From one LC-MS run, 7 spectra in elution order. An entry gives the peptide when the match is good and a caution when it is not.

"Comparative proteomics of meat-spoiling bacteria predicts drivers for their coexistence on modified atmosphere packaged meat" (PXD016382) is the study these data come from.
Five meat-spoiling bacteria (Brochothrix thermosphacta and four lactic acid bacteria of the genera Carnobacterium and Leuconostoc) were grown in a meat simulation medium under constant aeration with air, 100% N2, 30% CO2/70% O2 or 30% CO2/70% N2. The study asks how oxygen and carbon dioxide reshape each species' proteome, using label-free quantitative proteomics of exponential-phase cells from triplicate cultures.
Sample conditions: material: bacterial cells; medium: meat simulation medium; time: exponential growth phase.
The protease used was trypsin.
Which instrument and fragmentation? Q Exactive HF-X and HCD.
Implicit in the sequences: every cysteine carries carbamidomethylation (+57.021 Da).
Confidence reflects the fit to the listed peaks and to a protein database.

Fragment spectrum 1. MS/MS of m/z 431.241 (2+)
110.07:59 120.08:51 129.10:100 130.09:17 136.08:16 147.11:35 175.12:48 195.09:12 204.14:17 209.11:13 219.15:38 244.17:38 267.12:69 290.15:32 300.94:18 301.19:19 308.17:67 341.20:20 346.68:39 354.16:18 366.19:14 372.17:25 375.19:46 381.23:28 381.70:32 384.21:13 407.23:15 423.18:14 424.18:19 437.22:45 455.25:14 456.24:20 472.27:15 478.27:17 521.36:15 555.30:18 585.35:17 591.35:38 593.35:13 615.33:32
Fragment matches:
y1	147.11
y2	244.17
y3	407.23
y4	478.27
y5	615.33
y5²⁺	308.17
y6²⁺	381.70
b3	384.21
b4	455.25
y1-H2O	129.10
y1-NH3	130.09
a2	219.15
int HA	209.11
int HAY	372.17
Imm-H	110.07
Imm-F	120.08
Imm-Y	136.08
Peptide call: VFHAYPK (99%)
Modifications: none
Chemical formula: C43H60N10O9
Intensity explained: 49%
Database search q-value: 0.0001

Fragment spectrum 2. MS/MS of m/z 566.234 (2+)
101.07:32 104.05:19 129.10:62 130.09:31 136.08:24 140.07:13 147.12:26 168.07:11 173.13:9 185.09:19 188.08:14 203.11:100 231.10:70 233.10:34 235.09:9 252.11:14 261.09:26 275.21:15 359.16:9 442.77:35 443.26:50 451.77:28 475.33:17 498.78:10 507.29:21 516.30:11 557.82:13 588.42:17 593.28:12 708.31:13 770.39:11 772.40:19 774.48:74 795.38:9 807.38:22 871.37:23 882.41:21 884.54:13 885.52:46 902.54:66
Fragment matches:
y5	593.28
y6	708.31
y7	871.37
b2	261.09
a2	233.10
Imm-M	104.05
Imm-Y	136.08
Peptide call: MEYDEAM[+15.9949]AR (90%)
Modifications: oxidation on M7
Chemical formula: C45H70N12O18S2
Intensity explained: 14%
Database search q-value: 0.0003

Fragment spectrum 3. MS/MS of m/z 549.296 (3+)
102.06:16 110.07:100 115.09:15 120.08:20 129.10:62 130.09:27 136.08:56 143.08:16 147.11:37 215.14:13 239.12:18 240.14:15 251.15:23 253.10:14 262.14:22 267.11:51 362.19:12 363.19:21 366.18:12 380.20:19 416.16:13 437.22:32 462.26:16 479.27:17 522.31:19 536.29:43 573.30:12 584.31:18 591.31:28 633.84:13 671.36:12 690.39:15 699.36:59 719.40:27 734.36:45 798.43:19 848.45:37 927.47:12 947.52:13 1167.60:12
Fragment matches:
y1	147.11
y2	262.14
y3	363.19
y4	462.26
y5	591.31
y6	719.40
y7	848.45
y8	947.52
y10	1167.60
y10²⁺	584.31
y11²⁺	633.84
y12²⁺	690.39
b2	267.11
b3	380.20
b4	479.27
b4²⁺	240.14
b5	536.29
b6	699.36
b7	798.43
b8	927.47
y1-H2O	129.10
y1-NH3	130.09
y5-H2O	573.30
b3-H2O	362.19
a2	239.12
a6	671.36
Imm-E	102.06
Imm-H	110.07
Imm-Y	136.08
Peptide call: HEIVGYVEKEVTDK (99%)
Modifications: none
Chemical formula: C73H116N18O25
Intensity explained: 78%
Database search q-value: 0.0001

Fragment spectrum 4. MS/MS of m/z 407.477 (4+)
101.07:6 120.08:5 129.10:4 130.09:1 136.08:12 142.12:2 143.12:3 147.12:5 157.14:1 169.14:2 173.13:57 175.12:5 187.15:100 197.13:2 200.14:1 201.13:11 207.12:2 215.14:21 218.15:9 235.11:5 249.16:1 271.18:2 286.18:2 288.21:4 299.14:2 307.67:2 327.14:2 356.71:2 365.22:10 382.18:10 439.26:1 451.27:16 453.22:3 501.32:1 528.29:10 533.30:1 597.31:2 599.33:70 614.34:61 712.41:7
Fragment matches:
y1	175.12
y4	501.32
b2	200.14
Imm-F	120.08
Peptide call: KASESFIPEHVLNR (45%)

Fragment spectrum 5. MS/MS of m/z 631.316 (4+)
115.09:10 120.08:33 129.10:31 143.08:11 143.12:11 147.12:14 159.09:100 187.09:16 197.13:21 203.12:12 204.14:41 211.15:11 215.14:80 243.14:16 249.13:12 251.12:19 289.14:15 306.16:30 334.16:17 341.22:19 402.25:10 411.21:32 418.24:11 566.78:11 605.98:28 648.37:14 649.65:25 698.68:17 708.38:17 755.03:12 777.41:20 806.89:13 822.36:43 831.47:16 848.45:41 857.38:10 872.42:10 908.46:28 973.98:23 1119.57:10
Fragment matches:
y1	147.12
y2	204.14
y4	418.24
y8	831.47
y17²⁺	908.46
y17³⁺	605.98
y18²⁺	973.98
y18³⁺	649.65
y19³⁺	698.68
b2	243.14
y1-H2O	129.10
b3-H2O	411.21
a2	215.14
int WF-CO	306.16
int WF	334.16
Imm-F	120.08
Imm-W	159.09
Peptide call: EIWFMGVDRDQADQGEVKVDGK (90%)
Modifications: none
Chemical formula: C109H168N30O37S
Intensity explained: 60%
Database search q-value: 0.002

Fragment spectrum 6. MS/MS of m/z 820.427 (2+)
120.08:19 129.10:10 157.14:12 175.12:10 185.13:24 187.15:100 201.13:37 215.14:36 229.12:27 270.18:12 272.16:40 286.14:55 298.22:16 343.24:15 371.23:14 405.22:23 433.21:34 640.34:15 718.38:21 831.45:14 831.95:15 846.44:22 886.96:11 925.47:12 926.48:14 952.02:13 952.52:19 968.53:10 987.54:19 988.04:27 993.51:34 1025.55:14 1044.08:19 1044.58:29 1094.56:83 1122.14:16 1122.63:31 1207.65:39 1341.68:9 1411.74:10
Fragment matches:
y1	175.12
y6	718.38
y7	846.44
y8	993.51
y9	1094.56
y10	1207.65
y12	1411.74
b2	229.12
b3	286.14
b4	433.21
a2	201.13
a4	405.22
Imm-F	120.08
Peptide call: DIGFITFQTEDVVR (90%)
Modifications: none
Chemical formula: C74H114N18O24
Intensity explained: 42%
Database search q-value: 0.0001

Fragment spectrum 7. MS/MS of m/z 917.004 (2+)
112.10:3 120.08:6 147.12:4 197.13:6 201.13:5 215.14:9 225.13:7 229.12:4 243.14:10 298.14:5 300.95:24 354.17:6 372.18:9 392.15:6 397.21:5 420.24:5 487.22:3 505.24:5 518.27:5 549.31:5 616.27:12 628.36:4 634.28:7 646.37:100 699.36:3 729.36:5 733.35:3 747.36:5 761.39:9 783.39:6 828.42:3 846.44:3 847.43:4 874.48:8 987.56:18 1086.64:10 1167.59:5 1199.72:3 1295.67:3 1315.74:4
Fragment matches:
y1	147.12
y5	549.31
y6	646.37
y7	761.39
y8	874.48
y9	987.56
y10	1086.64
y11	1199.72
b2	243.14
b3	372.18
b5	634.28
b6	747.36
b7	846.44
y2-NH3	201.13
y6-H2O	628.36
b2-H2O	225.13
b3-H2O	354.17
b5-H2O	616.27
b6-H2O	729.36
b7-H2O	828.42
a2	215.14
int DL	229.12
int EFD	392.15
Imm-F	120.08
Peptide call: ELEFDLVILDPPSFAK (99%)
Modifications: none
Chemical formula: C87H133N17O26
Intensity explained: 74%
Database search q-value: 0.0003